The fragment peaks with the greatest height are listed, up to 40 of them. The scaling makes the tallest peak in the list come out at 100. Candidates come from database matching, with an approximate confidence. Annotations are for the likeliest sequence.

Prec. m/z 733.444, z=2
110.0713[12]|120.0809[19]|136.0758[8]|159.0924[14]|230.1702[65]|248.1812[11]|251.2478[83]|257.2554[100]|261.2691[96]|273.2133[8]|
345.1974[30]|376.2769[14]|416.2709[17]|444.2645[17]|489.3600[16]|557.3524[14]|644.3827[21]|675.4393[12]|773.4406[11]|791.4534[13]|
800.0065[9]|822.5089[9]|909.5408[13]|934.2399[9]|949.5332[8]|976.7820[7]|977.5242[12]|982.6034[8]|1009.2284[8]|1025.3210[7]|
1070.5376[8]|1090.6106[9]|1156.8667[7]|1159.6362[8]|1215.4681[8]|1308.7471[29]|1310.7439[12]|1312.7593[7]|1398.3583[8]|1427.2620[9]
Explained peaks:
376.2769,y1
489.3600,y2
675.4393,y3
822.5089,y4
909.5408,y5
345.1974,b1
444.2645,b2
557.3524,b3
644.3827,b4
791.4534,b5
977.5242,b6
1090.6106,b7
773.4406,b5-H2O
416.2709,a2
949.5332,a6
120.0809,F immonium
159.0924,W immonium
230.1702,intact tag
Best candidate: [+229.1629]-DVLSFWLK[+229.1629] 99%
Mods: a TMT 6/10/11-plex tag on the N-terminus and a TMT 6/10/11-plex tag on K8
Elemental formula: C66[13C]8H114N12[15N]2O16
Bonds covered: 7 of 7
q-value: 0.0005
Protein: Solute carrier family 3 (Neutral and basic amino acid transporter), member 1 (MGAL_10B091771, A0A8B6HKA7)
Order not fixed by the main ion series: none

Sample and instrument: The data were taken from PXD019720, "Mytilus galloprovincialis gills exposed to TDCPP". Sample species: Mytilus galloprovincialis. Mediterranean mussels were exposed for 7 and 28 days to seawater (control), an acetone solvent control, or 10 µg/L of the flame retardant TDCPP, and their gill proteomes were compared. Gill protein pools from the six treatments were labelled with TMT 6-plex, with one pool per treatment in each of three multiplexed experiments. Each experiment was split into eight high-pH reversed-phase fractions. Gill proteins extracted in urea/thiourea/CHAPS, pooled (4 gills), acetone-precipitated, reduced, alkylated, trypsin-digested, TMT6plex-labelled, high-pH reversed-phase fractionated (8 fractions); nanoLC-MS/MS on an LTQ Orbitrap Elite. Conditions of this sample: run type: fraction series; material: gills; mixed conditions: control, solvent control (acetone) and TDCPP 10 µg/L at 7 and 28 days; extract: high pH reversed-phase peptide fraction; fraction: fraction 8. The peptides come from proteins digested with trypsin. Spectrometer: LTQ Orbitrap Elite.